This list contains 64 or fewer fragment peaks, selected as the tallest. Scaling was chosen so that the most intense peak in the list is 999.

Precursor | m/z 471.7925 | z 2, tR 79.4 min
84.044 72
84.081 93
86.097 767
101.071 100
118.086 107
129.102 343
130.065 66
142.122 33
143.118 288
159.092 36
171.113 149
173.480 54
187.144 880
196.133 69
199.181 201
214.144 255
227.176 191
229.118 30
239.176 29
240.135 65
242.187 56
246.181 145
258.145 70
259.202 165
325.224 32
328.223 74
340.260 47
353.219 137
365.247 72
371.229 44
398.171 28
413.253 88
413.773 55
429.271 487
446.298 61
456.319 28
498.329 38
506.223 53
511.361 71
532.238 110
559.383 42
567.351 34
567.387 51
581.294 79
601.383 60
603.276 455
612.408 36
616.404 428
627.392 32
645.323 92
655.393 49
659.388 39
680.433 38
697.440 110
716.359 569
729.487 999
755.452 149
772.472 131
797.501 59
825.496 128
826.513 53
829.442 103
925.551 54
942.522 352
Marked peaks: 118.086: y(1) +V, 659.388: y(5), 772.472: y(6) +L, 171.113: b(2) +GL, 511.361: b(5) +LKV, 697.440: b(6) +W, 825.496: b(7) +Q, 413.253: b(7)(2+), 229.118: y(2)-NH3, 755.452: y(6)-NH3, 143.118: a(2), 797.501: a(7), 84.044: immonium Q-NH3, 84.081: immonium K-NH3, 86.097: immonium L/I, 101.071: immonium Q, 159.092: immonium W
Sequence: GLLKVWQV
Confidence: secure, 98%
Alternative assignments: n/a
Formula: C46H75N11O10 | Precursor mass error: +0.6 ppm | Backbone bonds with an ion: 5 of 7 | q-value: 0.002
Likely also present: TLIGLSIKV, charge 2, m/z 472.31; its peaks: 246.181: y(2), 328.223: b(3), 446.298: y(4), 498.329: b(5), 559.383: y(5), 616.404: y(6), 729.487: y(7)

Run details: organism=Homo sapiens. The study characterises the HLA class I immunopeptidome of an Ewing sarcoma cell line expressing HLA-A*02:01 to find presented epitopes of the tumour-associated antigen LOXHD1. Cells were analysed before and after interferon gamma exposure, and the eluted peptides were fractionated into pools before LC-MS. There was no protease digestion in this experiment. The peptides were measured on Orbitrap Fusion.